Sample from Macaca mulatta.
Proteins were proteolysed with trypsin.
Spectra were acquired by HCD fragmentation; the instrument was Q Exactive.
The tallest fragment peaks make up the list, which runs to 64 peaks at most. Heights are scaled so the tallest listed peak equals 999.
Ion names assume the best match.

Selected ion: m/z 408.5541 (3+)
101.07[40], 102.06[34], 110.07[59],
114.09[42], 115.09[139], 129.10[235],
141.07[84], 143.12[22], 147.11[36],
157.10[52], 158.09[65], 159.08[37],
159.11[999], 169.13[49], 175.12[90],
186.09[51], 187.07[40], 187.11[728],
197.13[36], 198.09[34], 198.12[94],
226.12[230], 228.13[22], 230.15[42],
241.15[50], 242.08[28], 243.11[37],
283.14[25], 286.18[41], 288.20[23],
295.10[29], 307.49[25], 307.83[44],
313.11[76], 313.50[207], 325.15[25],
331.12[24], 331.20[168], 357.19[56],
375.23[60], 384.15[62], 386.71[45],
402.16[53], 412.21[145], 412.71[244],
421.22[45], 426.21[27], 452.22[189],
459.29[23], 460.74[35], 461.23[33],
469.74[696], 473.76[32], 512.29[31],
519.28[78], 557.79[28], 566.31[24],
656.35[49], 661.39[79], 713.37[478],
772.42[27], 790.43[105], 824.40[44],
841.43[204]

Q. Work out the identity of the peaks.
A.
mz,ion
175.12,y1 +R
288.20,y2 +L
375.23,y3 +S
512.29,y4 +H
656.35,y6 +GS
713.37,y7 +G
357.19,y7^2+
841.43,y8 +Q
421.22,y8^2+
469.74,y9^2+ +P
313.50,y9^3+
519.28,y10^2+ +V
187.11,b2 +SV
286.18,b3 +V
158.09,y1-NH3
824.40,y8-NH3
412.21,y8-H2O^2+
412.71,y8-NH3^2+
460.74,y9-H2O^2+
461.23,y9-NH3^2+
159.11,a2
169.13,internal-VP-CO
186.09,internal-QG
197.13,internal-VP
198.12,internal-PQ-CO
226.12,internal-PQ
243.11,internal-QGG
283.14,internal-PQG
101.07,immonium Q
110.07,immonium H

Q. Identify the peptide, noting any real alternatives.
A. SVVPQGGSHSLR, probability 99%